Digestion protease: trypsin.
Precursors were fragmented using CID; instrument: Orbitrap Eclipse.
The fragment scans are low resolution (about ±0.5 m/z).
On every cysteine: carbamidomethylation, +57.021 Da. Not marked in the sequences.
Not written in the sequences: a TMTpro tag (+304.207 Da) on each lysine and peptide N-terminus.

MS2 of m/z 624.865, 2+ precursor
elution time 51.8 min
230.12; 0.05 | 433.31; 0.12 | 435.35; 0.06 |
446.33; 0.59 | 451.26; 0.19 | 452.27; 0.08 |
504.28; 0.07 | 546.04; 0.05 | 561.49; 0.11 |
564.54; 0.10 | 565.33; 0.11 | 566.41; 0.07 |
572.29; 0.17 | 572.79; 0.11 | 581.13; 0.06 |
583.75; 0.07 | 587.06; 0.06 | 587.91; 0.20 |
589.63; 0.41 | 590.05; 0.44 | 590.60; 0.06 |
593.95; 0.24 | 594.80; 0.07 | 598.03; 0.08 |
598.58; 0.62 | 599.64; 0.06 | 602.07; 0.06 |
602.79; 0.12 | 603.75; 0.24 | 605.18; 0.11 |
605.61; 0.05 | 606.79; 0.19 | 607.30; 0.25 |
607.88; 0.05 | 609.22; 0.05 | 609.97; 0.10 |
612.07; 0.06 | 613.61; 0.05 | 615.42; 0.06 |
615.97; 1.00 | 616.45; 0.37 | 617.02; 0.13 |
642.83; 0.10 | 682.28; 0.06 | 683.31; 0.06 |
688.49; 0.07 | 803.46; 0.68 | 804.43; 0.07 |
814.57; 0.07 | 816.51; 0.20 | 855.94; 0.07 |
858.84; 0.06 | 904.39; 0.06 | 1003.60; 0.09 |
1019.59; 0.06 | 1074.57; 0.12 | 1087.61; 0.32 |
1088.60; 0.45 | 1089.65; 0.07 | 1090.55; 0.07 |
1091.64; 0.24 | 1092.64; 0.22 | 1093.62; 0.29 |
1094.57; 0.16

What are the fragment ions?
y4 (446.33), y8 (816.51), b1 (433.31), b2 (504.28), b4 (688.49), b5 (803.46), b6 (904.39), b7 (1003.60), b8 (1074.57), y6-17 (615.42), p-18^2 (615.97), b5 isotope (804.43)

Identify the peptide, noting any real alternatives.
1. QALADTVAR - very strong, 99%

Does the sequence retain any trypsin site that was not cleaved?
None.